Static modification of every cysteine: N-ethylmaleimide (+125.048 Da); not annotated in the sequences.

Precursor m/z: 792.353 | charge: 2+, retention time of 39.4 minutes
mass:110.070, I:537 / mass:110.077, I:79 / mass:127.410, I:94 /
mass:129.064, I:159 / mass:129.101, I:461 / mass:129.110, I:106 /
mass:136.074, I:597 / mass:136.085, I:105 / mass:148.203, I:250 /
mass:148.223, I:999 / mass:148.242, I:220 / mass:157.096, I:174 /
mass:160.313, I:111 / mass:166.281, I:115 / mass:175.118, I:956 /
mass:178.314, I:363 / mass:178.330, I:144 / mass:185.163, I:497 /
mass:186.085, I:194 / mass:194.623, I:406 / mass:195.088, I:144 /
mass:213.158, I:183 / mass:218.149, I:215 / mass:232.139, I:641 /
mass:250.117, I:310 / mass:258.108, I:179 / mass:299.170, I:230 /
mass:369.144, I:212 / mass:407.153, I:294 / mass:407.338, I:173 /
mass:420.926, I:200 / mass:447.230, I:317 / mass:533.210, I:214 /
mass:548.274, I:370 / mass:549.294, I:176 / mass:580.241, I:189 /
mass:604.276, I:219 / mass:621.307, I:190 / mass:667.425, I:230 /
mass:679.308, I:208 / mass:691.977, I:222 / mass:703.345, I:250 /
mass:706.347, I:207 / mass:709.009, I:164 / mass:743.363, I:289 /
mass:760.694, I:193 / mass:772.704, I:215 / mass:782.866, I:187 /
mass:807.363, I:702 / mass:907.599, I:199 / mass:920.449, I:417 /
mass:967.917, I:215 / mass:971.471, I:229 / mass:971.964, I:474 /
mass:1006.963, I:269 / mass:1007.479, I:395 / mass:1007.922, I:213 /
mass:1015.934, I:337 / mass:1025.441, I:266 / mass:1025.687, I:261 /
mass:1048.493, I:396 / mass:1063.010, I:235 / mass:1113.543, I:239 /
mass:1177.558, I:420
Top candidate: YDQEQINLM[+15.9949]EER
Confidence: 99%
Not ruled out: none
PTMs: oxidation on M9 | Chemical formula: C65H102N18O26S | Theoretical neutral mass: 1582.6933 Da | Neutral mass: 1582.691 Da | Order taken from the database: Y1-Q3, N7-L8, M9-E11
Explained peaks:
y1: 175.118
y6: 807.363
imm(Y): 136.074
y9: 1177.558
y7: 920.449
y8: 1048.493
b3: 407.153
y6-CH4SO: 743.363
y9-CH4SO: 1113.543
y4: 580.241

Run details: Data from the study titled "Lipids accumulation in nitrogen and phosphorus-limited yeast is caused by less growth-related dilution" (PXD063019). Species listed for the study: Yarrowia lipolytica and Rhodotorula toruloides. Recorded for this sample: strain: IFO0880; material: cells; method: label-free data-dependent acquisition, Orbitrap Fusion Lumos. Cleaved with trypsin. Fragmentation | HCD.